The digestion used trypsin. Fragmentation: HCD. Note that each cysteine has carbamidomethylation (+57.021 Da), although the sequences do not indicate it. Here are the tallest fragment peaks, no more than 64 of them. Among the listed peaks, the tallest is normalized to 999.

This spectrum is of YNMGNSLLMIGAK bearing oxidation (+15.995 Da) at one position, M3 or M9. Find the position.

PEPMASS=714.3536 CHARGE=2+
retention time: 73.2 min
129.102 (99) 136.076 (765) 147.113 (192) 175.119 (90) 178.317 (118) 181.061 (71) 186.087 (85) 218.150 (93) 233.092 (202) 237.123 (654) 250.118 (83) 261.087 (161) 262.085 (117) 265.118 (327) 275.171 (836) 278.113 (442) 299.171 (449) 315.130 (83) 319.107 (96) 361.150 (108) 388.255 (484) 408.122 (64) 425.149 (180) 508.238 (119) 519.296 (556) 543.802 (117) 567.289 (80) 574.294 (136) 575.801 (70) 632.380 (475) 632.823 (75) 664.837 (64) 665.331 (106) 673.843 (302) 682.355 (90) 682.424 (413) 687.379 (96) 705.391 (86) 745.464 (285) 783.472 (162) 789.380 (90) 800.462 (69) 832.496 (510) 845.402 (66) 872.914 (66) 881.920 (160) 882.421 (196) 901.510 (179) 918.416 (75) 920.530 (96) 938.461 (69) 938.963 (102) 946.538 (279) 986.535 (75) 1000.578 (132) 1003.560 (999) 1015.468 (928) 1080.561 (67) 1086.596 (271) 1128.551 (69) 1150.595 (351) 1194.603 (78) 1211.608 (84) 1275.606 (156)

On the basis of y5 at 519.296, y8 at 832.496 and y10 at 1003.560, the site that fits is M3, not M9. So it is M3: YNM[Oxidation]GNSLLMIGAK.

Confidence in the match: secure, 99%
Interpreted peaks:
147.11: y1
218.15: y2
275.17: y3
388.26: y4
519.30: y5
632.38: y6
745.46: y7
832.50: y8
946.54: y9
1003.56: y10
1150.60: y11
575.80: y11 2+
632.82: y12 2+
278.11: b2
425.15: b3
129.10: y1-H2O
986.54: y10-NH3
1086.60: y11-CH4SO
543.80: y11-CH4SO 2+
567.29: y11-NH3 2+
261.09: b2-NH3
361.15: b3-CH4SO
408.12: b3-NH3
250.12: a2
682.36: precursor-CH4SO 2+
262.09: int(NM[Oxidation])
319.11: int(NM[Oxidation]G)
136.08: Imm-Y
Further peaks fit a co-eluting peptide: TYIGQGYYNCHTPSPILR [z=3] - y1 175.12, b2 265.12, y6 682.42, y7 783.47, y8 920.53, y9 1080.56, y10 1194.60